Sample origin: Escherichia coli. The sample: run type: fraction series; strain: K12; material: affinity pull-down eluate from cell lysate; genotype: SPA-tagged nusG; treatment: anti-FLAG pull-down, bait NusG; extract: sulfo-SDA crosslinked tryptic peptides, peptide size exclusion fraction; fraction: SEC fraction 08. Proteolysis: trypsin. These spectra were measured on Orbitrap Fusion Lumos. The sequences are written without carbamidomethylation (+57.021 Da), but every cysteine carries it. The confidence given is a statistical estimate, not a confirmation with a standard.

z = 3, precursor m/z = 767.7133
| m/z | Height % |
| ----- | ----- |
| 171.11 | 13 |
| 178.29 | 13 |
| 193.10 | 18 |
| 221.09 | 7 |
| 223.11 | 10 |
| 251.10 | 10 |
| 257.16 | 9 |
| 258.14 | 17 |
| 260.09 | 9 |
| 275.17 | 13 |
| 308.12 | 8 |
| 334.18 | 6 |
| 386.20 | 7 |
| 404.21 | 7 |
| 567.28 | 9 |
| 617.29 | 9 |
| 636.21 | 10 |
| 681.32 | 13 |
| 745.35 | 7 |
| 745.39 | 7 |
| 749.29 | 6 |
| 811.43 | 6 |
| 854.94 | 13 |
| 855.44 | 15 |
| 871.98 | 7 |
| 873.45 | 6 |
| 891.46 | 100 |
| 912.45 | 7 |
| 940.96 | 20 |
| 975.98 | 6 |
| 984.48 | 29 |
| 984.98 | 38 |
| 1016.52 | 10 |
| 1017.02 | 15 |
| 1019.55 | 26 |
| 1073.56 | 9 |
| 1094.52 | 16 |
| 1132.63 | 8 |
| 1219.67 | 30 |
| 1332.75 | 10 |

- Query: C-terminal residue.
  The residue is lysine (K).

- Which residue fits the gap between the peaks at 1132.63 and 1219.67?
  The step is 87.04; serine (S) has residue mass 87.03 and matches it.

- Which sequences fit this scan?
  IGYSGDSSSDISLKPLNYEQK
Probability: 0.99

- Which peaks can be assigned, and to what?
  {"171.11": "b2+", "193.10": "internal GY-CO", "221.09": "internal GY", "223.11": "internal YS-CO", "251.10": "internal YS", "257.16": "y2-H2O+", "258.14": "y2-NH3+", "260.09": "internal SGD", "275.17": "y2+", "308.12": "internal GYS", "334.18": "b3+", "386.20": "y3-H2O+", "404.21": "y3+", "567.28": "y4+", "617.29": "internal PLNYE", "681.32": "y5+", "745.35": "internal PLNYEQ", "811.43": "y14++", "854.94": "y15++", "855.44": "y15++ isotope", "873.45": "y7-H2O+", "891.46": "y7+", "912.45": "y16++", "940.96": "y17++", "984.48": "y18++", "984.98": "y18++ isotope", "1019.55": "y8+", "1094.52": "y20++", "1132.63": "y9+", "1219.67": "y10+", "1332.75": "y11+"}

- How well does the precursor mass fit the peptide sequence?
  Computed m/z 767.7130, giving +0.4 ppm error.

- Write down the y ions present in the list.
  y2, y3, y4, y5, y7, y8, y9, y10, y11, y14, y15, y16, y17, y18 and y20.